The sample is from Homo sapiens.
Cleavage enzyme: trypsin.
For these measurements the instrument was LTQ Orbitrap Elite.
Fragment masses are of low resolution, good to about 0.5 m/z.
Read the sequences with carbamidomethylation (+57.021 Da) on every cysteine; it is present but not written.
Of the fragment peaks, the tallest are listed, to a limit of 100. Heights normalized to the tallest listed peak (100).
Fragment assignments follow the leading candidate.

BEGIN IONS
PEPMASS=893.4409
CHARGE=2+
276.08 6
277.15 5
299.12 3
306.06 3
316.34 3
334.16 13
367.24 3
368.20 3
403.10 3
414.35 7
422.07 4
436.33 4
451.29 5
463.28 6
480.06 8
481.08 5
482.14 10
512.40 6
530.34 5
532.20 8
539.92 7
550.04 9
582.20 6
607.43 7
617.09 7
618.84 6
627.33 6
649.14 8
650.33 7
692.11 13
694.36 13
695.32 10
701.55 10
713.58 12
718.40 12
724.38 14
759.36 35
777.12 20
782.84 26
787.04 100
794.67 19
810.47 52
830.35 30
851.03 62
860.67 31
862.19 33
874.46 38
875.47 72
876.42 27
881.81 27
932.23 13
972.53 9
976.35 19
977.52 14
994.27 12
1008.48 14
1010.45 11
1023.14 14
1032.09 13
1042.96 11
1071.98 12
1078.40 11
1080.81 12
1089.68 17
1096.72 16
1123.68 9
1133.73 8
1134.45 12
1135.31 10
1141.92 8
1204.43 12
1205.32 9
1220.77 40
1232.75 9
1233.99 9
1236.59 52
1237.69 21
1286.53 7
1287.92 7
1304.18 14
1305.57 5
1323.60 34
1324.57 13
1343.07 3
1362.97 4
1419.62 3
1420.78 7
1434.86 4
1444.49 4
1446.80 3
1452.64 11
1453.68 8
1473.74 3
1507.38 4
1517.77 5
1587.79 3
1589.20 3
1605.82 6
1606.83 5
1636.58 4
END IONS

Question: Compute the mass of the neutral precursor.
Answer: It comes to 1784.867 Da, via (m/z − 1.00728) × 2.

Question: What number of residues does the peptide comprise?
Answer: 15 residues in total.

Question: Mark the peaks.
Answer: {"y3": 367.24, "y4": 482.14, "y7": 810.47, "y9": 1010.45, "y11": 1236.59, "y11^2": 618.84, "y12": 1323.60, "y13": 1452.64, "b2": 334.16, "b4": 550.04, "b8": 976.35, "b12": 1419.62, "b14": 1605.82, "y12-H2O": 1305.57, "b4-H2O": 532.20, "b11-H2O": 1286.53, "b14-H2O": 1587.79, "a2": 306.06, "b8 iso1": 977.52, "y11 iso1": 1237.69, "y12 iso1": 1324.57, "y13 iso1": 1453.68, "b14 iso1": 1606.83}

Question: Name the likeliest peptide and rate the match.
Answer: FWESPETVSQLDSVR[Label:13C(6)]
Conf.: 0.99
Alternatives: none

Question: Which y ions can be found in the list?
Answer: y3, y4, y7, y9, y11, y12 and y13.

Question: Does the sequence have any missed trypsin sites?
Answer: None.